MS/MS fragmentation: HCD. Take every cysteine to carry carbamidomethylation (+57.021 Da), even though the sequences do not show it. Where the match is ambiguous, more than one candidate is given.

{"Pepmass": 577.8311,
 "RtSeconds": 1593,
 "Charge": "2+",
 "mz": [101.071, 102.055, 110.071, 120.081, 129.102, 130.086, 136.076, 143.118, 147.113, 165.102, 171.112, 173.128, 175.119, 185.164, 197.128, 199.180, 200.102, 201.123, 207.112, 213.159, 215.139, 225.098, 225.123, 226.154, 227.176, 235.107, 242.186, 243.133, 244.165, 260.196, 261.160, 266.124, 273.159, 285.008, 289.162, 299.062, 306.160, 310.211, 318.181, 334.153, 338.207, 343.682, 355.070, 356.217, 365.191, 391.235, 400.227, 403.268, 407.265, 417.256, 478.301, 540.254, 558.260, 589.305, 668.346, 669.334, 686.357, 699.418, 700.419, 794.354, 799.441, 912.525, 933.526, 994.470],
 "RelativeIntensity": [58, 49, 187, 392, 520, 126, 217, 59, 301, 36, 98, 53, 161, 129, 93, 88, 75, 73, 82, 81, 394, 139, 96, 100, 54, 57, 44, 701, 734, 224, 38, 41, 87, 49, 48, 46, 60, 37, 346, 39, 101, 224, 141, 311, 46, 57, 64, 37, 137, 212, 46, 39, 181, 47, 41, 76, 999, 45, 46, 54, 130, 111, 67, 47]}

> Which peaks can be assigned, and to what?
a(1) (102.055) | y(1)-H2O (129.102) | y(1)-NH3 (130.086) | y(1) (147.113) | int LL-CO (199.180) | a(2) (215.139) | b(2)-H2O (225.123) | int LL (227.176) | b(2) (243.133) | b(3)-H2O (338.207) | y(6)++ (343.682) | b(3) (356.217) | y(7)++ (400.227) | y(3) (417.256) | int PGN(+0.98)NR (540.254) | y(5) (589.305) | y(6)-NH3 (669.334) | y(6) (686.357) | y(7) (799.441) | y(8) (912.525)

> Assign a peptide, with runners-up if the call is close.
{"ELLLPGN(+0.98)NRK": "secure, 98%"}

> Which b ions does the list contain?
b2 and b3.